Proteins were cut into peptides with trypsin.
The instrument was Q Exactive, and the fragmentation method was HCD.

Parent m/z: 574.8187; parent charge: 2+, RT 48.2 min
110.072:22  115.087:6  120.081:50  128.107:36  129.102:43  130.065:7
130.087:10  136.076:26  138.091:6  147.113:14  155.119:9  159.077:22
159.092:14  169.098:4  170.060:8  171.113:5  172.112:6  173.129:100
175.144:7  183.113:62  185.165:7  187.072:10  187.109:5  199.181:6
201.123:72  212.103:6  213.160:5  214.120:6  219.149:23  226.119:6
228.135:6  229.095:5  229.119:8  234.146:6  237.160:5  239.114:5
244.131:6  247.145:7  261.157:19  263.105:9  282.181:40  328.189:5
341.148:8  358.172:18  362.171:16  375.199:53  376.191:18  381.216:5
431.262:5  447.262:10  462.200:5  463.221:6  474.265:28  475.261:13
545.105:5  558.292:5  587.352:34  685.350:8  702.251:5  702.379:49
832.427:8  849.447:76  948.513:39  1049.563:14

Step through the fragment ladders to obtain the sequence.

From precursor m/z 574.8187 and charge 2+, the neutral mass comes to 1147.623 Da.

From the C-terminus, the y series, with water plus one proton (19.018) as its origin:
y1 147.113: +128.095 = K
y2 261.157: +114.044 = N
y3 375.199: +114.042 = N
y4 474.265: +99.066 = V
y5 587.352: +113.087 = L/I
y6 702.379: +115.027 = D
y7 849.447: +147.068 = F
y8 948.513: +99.066 = V
y9 1049.563: +101.050 = T
From the last y ion to the whole peptide (MH+): 99.07 = V

b fragments, read from the N-terminus, starting with one proton (1.007):
b2 201.123: +200.116 = tentatively L/I + S, or T + V, order unknown
b4 447.262: +246.139 = tentatively F + V, order unknown

Answer: the peptide is VTVFDLVNNK, with calculated mass 1147.624 Da. Telling L from I takes more than these masses.

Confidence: 99%
Ions assigned:
immonium F 120.081
y1-18 129.102
y1-17 130.087
y1 147.113
a2 173.129
b2-18 183.113
internal-LV-28 185.165
b2 201.123
internal-LV 213.160
internal-VN 214.120
internal-VF-28 219.149
internal-NN 229.095
internal-DL 229.119
y2-17 244.131
internal-VF 247.145
y2 261.157
internal-FD 263.105
b3-18 282.181
internal-DLV 328.189
y3-17 358.172
internal-VFD 362.171
y3 375.199
b4 447.262
internal-TVFD 463.221
y4 474.265
y5 587.352
y6-17 685.350
y6 702.379
y7-17 832.427
y7 849.447
y8 948.513
y9 1049.563